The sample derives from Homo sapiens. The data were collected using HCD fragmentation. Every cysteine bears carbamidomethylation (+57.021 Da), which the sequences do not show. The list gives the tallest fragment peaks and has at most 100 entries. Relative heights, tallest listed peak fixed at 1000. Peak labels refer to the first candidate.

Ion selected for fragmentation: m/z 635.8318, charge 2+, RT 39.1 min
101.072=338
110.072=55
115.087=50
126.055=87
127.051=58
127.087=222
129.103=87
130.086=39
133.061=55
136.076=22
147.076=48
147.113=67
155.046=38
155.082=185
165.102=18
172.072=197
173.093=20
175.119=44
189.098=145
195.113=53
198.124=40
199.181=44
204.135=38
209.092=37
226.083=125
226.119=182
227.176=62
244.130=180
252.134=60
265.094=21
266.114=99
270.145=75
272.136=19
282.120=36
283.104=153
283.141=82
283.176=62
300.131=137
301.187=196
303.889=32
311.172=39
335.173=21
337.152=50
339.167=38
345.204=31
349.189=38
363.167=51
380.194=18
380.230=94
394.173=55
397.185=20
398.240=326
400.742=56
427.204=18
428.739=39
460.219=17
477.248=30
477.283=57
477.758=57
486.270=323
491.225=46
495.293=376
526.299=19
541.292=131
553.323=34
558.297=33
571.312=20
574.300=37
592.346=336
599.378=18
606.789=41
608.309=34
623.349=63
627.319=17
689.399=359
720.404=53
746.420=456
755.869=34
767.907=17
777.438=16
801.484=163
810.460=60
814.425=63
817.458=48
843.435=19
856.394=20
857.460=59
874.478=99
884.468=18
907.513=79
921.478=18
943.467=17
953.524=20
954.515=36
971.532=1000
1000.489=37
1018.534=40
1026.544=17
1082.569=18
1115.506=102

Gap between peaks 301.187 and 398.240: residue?
A gap of 97.053 fits proline (P), residue mass 97.053.

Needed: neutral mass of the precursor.
Result 1269.649 Da; calc: (m/z − 1.00728) × 2.

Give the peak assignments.
* 101.07 = Imm-Q
* 127.09 = internal GP-CO
* 129.10 = y1-H2O
* 130.09 = y1-NH3
* 147.11 = y1
* 155.05 = b2-NH3
* 155.08 = internal GP
* 172.07 = b2
* 195.11 = internal PP
* 198.12 = internal QP-CO
* 204.14 = y2
* 226.12 = internal QP
* 252.13 = internal GPP
* 272.14 = a3
* 282.12 = b3-H2O
* 283.10 = b3-NH3
* 283.14 = internal PQG
* 283.18 = y3-H2O
* 300.13 = b3
* 301.19 = y3
* 345.20 = y7^2
* 349.19 = internal GPPP
* 380.19 = internal PQGP
* 380.23 = y4-H2O
* 397.19 = b4
* 398.24 = y4
* 477.25 = internal PQGPP
* 477.76 = y10-NH3^2
* 486.27 = y10^2
* 495.29 = y5
* 574.30 = internal PQGPPP
* 592.35 = y6
* 627.32 = p-NH3^2
* 689.40 = y7
* 746.42 = y8
* 856.39 = b9-NH3
* 857.46 = y9-NH3
* 874.48 = y9
* 971.53 = y10
* 1082.57 = y11-NH3

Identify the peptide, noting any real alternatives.
GNQPQGPPPPPGK
ID confidence: high
Other candidates: none

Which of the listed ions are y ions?
y1, y2, y3, y4, y5, y6, y7, y8, y9 and y10.